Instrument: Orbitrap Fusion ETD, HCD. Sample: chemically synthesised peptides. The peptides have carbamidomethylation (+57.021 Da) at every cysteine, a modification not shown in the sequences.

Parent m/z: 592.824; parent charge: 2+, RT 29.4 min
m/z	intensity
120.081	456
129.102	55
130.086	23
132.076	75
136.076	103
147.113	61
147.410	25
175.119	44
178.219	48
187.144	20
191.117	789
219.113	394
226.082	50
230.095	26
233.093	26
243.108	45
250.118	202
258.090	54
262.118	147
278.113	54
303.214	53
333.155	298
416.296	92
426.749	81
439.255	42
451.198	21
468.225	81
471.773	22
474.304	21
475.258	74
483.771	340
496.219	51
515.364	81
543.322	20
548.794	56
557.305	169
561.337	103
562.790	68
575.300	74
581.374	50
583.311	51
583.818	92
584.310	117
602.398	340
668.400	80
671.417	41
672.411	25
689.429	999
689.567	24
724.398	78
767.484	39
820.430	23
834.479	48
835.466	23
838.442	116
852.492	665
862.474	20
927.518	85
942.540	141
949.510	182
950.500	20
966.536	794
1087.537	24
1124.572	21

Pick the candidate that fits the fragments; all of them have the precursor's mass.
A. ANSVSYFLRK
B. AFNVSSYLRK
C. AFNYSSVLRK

The answer is C. Totals of matched b and y ions: 4 for A, 10 for B and 14 for C.

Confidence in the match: 99%
Peak identities:
- 147.11: y1
- 303.21: y2
- 416.30: y3
- 515.36: y4
- 602.40: y5
- 689.43: y6
- 852.49: y7
- 426.75: y7^2
- 966.54: y8
- 483.77: y8^2
- 557.31: y9^2
- 219.11: b2
- 333.16: b3
- 496.22: b4
- 129.10: y1-H2O
- 130.09: y1-NH3
- 671.42: y6-H2O
- 834.48: y7-H2O
- 835.47: y7-NH3
- 949.51: y8-NH3
- 475.26: y8-NH3^2
- 548.79: y9-NH3^2
- 191.12: a2
- 468.23: a4
- 583.82: prec-H2O^2
- 584.31: prec-NH3^2
- 250.12: int. NY-CO
- 262.12: int. FN
- 278.11: int. NY
- 120.08: immonium F
- 136.08: immonium Y
- 672.41: y6-H2O isotope
- 950.50: y8-NH3 isotope